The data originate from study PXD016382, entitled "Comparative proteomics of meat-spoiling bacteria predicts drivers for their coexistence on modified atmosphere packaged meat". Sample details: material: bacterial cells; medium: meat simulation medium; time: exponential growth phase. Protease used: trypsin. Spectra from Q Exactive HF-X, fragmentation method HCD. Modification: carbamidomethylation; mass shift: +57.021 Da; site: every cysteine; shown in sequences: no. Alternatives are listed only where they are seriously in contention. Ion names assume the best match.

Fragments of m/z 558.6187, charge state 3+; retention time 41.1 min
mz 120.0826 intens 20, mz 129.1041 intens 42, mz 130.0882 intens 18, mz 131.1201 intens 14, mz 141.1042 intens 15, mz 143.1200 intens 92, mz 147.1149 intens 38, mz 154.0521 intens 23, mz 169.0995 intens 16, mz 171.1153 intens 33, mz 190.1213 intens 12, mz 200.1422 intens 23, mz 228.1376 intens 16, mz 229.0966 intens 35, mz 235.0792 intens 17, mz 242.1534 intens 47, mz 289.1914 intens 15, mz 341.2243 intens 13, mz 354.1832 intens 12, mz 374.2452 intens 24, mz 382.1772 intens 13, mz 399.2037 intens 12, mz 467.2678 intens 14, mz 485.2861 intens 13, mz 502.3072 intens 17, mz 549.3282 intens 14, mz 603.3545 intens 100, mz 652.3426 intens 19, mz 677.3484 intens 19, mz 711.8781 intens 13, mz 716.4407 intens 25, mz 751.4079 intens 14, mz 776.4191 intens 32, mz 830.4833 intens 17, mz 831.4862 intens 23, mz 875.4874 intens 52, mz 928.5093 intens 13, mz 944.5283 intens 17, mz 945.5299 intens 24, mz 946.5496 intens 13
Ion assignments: 147.1149 -> y1 +K | 289.1914 -> y3 +AA | 652.3426 -> y6 +EAY | 751.4079 -> y7 +V | 235.0792 -> b2 +SM(+15.99) | 129.1041 -> y1-H2O | 130.0882 -> y1-NH3 | 200.1422 -> y2-H2O | 711.8781 -> y13-NH3++ | 120.0826 -> imm F
Best candidate: SM(+15.99)QVADKFVEAYAAK 90%
Modifications: oxidation on M2; Formula: C74H116N18O24S; Calculated monoisotopic mass: 1672.8131 Da; Error: +12.7 ppm; Intensity explained: 22%; Backbone bonds with an ion: 5 of 14; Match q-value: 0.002; Species: Carnobacterium divergens; Precursor neutral mass: 1672.834 Da; Order not fixed by the main ion series: S1-M2, Q3-F8, E10-Y12
Further peaks fit a co-eluting peptide: GLNNITQNLK/2 at m/z 557.82, with 171.1153 -> b2 | 374.2452 -> y3 | 399.2037 -> b4 | 502.3072 -> y4 | 603.3545 -> y5 | 716.4407 -> y6 | 830.4833 -> y7 | 944.5283 -> y8